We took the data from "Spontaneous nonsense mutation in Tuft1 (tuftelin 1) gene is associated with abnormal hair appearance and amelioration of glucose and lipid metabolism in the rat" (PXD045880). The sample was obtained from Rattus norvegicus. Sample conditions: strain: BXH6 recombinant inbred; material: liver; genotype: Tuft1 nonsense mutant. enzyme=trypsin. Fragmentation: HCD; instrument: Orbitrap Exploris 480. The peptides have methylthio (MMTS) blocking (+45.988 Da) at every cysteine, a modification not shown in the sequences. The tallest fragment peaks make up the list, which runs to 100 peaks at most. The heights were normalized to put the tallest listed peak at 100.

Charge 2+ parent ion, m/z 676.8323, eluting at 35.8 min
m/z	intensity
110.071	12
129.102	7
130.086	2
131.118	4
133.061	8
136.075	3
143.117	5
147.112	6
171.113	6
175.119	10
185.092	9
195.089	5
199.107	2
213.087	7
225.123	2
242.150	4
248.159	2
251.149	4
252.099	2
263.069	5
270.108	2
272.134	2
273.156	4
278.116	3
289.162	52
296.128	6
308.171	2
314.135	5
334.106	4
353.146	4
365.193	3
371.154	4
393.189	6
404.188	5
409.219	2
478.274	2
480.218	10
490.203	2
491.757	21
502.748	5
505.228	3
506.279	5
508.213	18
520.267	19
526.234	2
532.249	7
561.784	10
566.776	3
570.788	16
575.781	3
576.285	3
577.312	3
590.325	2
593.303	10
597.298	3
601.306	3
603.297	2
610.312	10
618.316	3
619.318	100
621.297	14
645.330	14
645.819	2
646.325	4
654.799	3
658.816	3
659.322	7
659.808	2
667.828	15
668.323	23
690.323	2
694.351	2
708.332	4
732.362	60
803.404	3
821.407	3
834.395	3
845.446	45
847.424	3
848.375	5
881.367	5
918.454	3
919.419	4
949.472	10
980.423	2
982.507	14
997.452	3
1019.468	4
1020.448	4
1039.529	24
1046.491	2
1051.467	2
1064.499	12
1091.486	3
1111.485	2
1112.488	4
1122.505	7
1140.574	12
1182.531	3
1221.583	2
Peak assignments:
- y1 +R, 175.119
- y2 +N, 289.162
- y3 +D, 404.188
- y4 +Q, 532.249
- y5 +L, 645.330
- y6 +S, 732.362
- y7 +L, 845.446
- y8 +H, 982.507
- y8++, 491.757
- y9 +G, 1039.529
- y9++, 520.267
- y10 +T, 1140.574
- y10++, 570.788
- y11++ +P, 619.318
- b2 +DP, 213.087
- b3 +T, 314.135
- b4 +G, 371.154
- b5 +H, 508.213
- b6 +L, 621.297
- b7 +S, 708.332
- b8 +L, 821.407
- b9 +Q, 949.472
- b10 +D, 1064.499
- y2-NH3, 272.134
- y10-H2O++, 561.784
- y11-H2O++, 610.312
- b4-H2O, 353.146
- b5-H2O, 490.203
- b7-H2O, 690.323
- b8-H2O, 803.404
- b10-H2O, 1046.491
- a2, 185.092
- a5, 480.218
- a6, 593.303
- p-H2O++, 667.828
- p-NH3++, 668.323
- internal-PT-CO, 171.113
- internal-GH, 195.089
- internal-PT, 199.107
- internal-LQ, 242.150
- internal-HL, 251.149
- internal-GHL, 308.171
- internal-PTGH, 393.189
- internal-TGHL, 409.219
- immonium H, 110.071
Proposed sequence: DPTGHLSLQDNR, probability 0.99
Formula: C55H89N19O21 | Calculated mass: 1351.6480 Da | Precursor mass error: +1.5 ppm | Matched intensity: 76% | Backbone bonds with an ion: 11 of 11 | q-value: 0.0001 | Organism: Rattus norvegicus | Order taken from the database: none